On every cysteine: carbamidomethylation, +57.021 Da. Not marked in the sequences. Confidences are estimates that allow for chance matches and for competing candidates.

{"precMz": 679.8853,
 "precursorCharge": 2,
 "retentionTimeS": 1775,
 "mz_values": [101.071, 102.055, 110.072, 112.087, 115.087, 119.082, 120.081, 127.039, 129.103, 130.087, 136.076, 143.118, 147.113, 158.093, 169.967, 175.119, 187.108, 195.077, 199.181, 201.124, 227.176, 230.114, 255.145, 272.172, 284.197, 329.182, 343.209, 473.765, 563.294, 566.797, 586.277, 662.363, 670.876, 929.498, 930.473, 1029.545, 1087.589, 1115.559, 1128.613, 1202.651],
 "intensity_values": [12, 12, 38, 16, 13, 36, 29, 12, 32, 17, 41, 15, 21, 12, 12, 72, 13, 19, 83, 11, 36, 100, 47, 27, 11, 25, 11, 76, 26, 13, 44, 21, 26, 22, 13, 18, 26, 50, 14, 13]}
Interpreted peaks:
102.055: E immonium
112.087: R-NH3 immonium
136.076: Y immonium
158.093: y1-NH3
175.119: y1
199.181: a2
227.176: b2
255.145: y2-NH3
272.172: y2
284.197: b3
343.209: y3
473.765: y9 2+
563.294: y5
566.797: y11 2+
670.876: precursor-H2O 2+
929.498: y9-NH3
1087.589: b11
1115.559: y11-NH3
Best candidate: LLGEGGLRGYAPR [0.99]
Modifications: none | Precursor error: +6.9 ppm | Matched intensity: 53% | Backbone bonds with an ion: 7 of 12 | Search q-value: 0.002 | Order not shown by the fragments: G5-R8, G9-Y10

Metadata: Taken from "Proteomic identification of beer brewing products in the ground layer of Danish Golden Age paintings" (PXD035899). Canvas samples extracted in GuHCl/TCEP/CAA/Tris at 80°C, LysC then trypsin digestion, C18 stage-tip cleanup; nanoLC C18 77 min gradient, DDA on Q Exactive HF (pilot top12, main top10) or Q Exactive HF-X. Conditions of this sample: material: painting ground layer (canvas). Digested with trypsin. Setup: Q Exactive HF, HCD.